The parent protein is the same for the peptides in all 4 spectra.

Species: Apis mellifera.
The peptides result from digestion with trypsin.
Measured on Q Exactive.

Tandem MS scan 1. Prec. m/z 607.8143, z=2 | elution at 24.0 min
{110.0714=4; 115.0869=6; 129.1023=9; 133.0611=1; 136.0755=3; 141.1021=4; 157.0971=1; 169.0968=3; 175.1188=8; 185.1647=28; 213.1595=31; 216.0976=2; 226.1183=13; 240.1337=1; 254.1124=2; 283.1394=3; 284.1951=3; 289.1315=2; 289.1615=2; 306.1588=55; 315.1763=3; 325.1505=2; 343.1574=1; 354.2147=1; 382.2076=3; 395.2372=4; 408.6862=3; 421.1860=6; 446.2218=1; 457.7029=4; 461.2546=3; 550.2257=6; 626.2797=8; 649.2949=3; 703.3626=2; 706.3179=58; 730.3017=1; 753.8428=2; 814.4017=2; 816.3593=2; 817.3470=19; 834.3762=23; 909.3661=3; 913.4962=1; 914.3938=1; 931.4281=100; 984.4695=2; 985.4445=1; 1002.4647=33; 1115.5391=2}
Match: VLAPQGVEDMR
Reliability: near certain, 99%
Peaks accounted for:
| m/z | ion |
|---|---|
| 175.12 | y1 |
| 306.16 | y2 |
| 421.19 | y3 |
| 550.23 | y4 |
| 649.29 | y5 |
| 325.15 | y5++ |
| 706.32 | y6 |
| 834.38 | y7 |
| 931.43 | y8 |
| 1002.46 | y9 |
| 1115.54 | y10 |
| 213.16 | b2 |
| 284.20 | b3 |
| 289.13 | y2-NH3 |
| 816.36 | y7-H2O |
| 817.35 | y7-NH3 |
| 408.69 | y7-H2O++ |
| 914.39 | y8-NH3 |
| 457.70 | y8-NH3++ |
| 985.44 | y9-NH3 |
| 185.16 | a2 |
| 129.10 | int(GV-CO) |
| 141.10 | int(AP-CO) |
| 157.10 | int(GV) |
| 169.10 | int(AP) |
| 226.12 | int(PQ) |
| 283.14 | int(PQG) |
| 382.21 | int(PQGV) |
| 626.28 | int(PQGVED) |

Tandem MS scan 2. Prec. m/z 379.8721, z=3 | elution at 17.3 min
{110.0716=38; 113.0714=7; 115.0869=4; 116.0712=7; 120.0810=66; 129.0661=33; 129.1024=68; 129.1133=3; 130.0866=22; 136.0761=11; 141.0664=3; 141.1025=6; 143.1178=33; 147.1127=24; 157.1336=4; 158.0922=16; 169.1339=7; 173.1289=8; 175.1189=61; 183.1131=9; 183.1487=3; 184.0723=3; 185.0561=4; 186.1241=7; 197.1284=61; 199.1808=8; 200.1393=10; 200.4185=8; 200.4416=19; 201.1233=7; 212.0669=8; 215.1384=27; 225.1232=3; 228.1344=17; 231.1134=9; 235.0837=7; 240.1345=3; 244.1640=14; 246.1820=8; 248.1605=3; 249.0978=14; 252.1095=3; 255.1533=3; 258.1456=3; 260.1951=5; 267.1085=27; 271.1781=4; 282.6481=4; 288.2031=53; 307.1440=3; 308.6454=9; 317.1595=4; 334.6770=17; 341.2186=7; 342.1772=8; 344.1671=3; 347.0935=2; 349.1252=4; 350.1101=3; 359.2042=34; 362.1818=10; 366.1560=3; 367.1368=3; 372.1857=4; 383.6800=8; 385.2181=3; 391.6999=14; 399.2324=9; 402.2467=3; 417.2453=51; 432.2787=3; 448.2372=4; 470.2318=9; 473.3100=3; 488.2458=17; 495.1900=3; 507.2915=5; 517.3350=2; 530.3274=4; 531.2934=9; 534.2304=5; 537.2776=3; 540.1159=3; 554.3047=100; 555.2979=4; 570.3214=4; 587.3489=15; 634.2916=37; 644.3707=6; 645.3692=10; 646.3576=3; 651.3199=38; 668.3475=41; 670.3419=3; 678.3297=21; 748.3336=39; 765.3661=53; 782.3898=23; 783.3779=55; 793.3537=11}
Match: EIINNHELR
Reliability: near certain, 99%
Peaks accounted for:
| m/z | ion |
|---|---|
| 175.12 | y1 |
| 288.20 | y2 |
| 417.25 | y3 |
| 554.30 | y4 |
| 668.35 | y5 |
| 334.68 | y5++ |
| 782.39 | y6 |
| 391.70 | y6++ |
| 448.24 | y7++ |
| 158.09 | y1-NH3 |
| 271.18 | y2-NH3 |
| 399.23 | y3-H2O |
| 537.28 | y4-NH3 |
| 651.32 | y5-NH3 |
| 765.37 | y6-NH3 |
| 225.12 | b2-H2O |
| 215.14 | a2 |
| 341.22 | int(IIN) |
| 342.18 | int(INN) |
| 110.07 | imm H |
| 129.11 | imm R |

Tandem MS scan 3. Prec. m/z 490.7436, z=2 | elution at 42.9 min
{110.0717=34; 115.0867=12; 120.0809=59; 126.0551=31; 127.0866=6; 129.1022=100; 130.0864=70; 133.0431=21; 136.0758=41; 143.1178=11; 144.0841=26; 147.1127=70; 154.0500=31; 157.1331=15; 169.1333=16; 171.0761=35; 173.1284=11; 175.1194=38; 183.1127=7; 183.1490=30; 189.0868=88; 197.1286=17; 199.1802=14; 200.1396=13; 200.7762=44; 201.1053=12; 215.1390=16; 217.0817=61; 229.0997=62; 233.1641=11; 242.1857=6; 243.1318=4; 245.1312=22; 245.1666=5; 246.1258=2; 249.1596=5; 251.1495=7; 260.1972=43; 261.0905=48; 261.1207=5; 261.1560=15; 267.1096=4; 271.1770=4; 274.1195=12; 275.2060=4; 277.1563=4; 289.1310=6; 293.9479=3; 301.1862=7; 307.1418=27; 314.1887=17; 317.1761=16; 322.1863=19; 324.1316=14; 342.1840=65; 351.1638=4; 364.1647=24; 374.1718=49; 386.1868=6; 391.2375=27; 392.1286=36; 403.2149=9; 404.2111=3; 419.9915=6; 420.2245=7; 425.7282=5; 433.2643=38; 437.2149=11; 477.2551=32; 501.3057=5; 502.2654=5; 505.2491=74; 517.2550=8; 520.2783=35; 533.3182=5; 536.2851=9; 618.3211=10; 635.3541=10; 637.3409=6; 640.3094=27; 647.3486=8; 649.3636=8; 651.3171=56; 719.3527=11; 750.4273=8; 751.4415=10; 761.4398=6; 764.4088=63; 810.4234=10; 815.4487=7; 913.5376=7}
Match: SEIMEMLK
Reliability: near certain, 99%
Peaks accounted for:
| m/z | ion |
|---|---|
| 147.11 | y1 |
| 260.20 | y2 |
| 391.24 | y3 |
| 520.28 | y4 |
| 651.32 | y5 |
| 764.41 | y6 |
| 217.08 | b2 |
| 129.10 | y1-H2O |
| 130.09 | y1-NH3 |
| 242.19 | y2-H2O |
| 502.27 | y4-H2O |
| 189.09 | a2 |
| 374.17 | int(EIM) |
| 392.13 | int(MEM) |

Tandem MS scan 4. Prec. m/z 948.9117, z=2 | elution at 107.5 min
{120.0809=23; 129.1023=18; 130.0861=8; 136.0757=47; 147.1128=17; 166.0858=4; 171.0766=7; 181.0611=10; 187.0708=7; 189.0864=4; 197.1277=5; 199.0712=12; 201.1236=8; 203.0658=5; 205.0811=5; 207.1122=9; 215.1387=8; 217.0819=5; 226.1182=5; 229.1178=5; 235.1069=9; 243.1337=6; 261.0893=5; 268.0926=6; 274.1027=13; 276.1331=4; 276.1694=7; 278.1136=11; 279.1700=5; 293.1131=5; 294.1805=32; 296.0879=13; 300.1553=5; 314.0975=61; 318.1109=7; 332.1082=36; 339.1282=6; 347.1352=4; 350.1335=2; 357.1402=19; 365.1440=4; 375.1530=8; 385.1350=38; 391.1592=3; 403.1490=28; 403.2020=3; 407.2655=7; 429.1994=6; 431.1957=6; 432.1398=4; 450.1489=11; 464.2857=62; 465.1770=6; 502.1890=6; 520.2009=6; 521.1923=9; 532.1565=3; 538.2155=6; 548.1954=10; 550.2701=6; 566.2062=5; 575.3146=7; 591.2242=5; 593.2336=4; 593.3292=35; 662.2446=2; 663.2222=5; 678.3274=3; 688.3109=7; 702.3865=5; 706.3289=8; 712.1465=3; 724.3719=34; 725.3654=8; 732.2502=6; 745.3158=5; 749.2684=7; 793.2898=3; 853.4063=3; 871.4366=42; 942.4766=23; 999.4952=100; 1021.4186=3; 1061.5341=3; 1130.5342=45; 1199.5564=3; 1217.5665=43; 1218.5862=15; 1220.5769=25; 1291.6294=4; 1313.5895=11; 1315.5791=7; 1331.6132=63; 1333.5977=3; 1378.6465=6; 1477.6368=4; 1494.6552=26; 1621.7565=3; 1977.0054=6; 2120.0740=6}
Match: ESDAYNSMGAFMEGLFK
Reliability: near certain, 99%
Peaks accounted for:
| m/z | ion |
|---|---|
| 147.11 | y1 |
| 294.18 | y2 |
| 407.27 | y3 |
| 464.29 | y4 |
| 593.33 | y5 |
| 724.37 | y6 |
| 871.44 | y7 |
| 942.48 | y8 |
| 999.50 | y9 |
| 1130.53 | y10 |
| 1217.57 | y11 |
| 1331.61 | y12 |
| 217.08 | b2 |
| 332.11 | b3 |
| 403.15 | b4 |
| 566.21 | b5 |
| 129.10 | y1-H2O |
| 130.09 | y1-NH3 |
| 276.17 | y2-H2O |
| 575.31 | y5-H2O |
| 1199.56 | y11-H2O |
| 1313.59 | y12-H2O |
| 1477.64 | y13-NH3 |
| 199.07 | b2-H2O |
| 314.10 | b3-H2O |
| 385.14 | b4-H2O |
| 548.20 | b5-H2O |
| 662.24 | b6-H2O |
| 663.22 | b6-NH3 |
| 749.27 | b7-H2O |
| 189.09 | a2 |
| 375.15 | a4 |
| 538.22 | a5 |
| 187.07 | int(DA) |
| 203.07 | int(SD) |
| 207.11 | int(AY-CO) |
| 235.11 | int(AY) |
| 261.09 | int(ME) |
| 274.10 | int(SDA) |
| 276.13 | int(GAF) |
| 278.11 | int(YN) |
| 300.16 | int(EGL) |
| 318.11 | int(MEG) |
| 347.14 | int(SMGA) |
| 350.13 | int(DAY) |
| 365.14 | int(YNS) |
| 431.20 | int(MEGL) |
| 465.18 | int(FMEG) |
| 120.08 | imm F |
| 136.08 | imm Y |

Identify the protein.
Multiple inositol polyphosphate phosphatase 1 (LOC100577002, A0A7M7GS32).

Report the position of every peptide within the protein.
SEIMEMLK (74-81), EIINNHELR (88-96), VLAPQGVEDMR (125-135), ESDAYNSMGAFMEGLFK (166-182).

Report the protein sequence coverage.
The covered part amounts to 45 of 466 residues (10%).